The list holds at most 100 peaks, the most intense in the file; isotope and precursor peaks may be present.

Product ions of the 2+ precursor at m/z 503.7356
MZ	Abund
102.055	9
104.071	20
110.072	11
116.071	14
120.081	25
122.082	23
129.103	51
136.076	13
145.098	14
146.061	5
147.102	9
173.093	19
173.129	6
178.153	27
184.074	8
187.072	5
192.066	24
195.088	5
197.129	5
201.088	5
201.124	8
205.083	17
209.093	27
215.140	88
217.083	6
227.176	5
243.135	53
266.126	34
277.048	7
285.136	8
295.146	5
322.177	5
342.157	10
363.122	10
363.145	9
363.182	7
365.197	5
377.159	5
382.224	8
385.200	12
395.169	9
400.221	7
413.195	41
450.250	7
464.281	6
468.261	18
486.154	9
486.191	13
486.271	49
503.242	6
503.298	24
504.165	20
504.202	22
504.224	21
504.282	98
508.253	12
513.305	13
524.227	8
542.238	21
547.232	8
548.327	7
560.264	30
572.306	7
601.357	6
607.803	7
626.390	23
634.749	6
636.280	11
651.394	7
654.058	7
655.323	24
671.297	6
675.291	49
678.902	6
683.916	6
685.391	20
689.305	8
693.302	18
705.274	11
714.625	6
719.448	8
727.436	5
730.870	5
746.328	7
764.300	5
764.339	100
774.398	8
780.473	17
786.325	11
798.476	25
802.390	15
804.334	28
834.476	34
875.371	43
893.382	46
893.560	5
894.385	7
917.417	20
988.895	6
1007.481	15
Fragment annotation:
- 102.055: E immonium
- 110.072: H immonium
- 120.081: F immonium
- 187.072: y2-H2O
- 205.083: y2
- 215.140: a2
- 243.135: b2
- 266.126: internal AGH
- 342.157: internal GHF
- 395.169: internal EAGH
- 413.195: internal AGHF
- 508.253: b5
- 547.232: internal HFFD
- 636.280: y5
- 655.323: b6
- 675.291: y6-H2O
- 693.302: y6
- 746.328: y7-H2O
- 764.339: y7
- 774.398: a7
- 802.390: b7
- 875.371: y8-H2O
- 893.382: y8
- 894.385: y8+i
- 917.417: b8
ID: LEAGHFFDA, probability 99%
Modifications: none | Calculated mass: 1005.4556 Da | Error: +1.0 ppm | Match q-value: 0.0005 | Protein match: Solute carrier family 26 member 6 (SLC26A6, Q9BXS9) | Organism: Homo sapiens | Precursor neutral mass: 1005.457 Da | Residues the ladder does not order: none

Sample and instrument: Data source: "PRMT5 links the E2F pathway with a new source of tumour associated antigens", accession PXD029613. The analysed material came from Homo sapiens. Sample details: strain: HCT116; material: colon cancer cells. No protease was used to prepare these peptides. The peptides were measured on Orbitrap Fusion Lumos.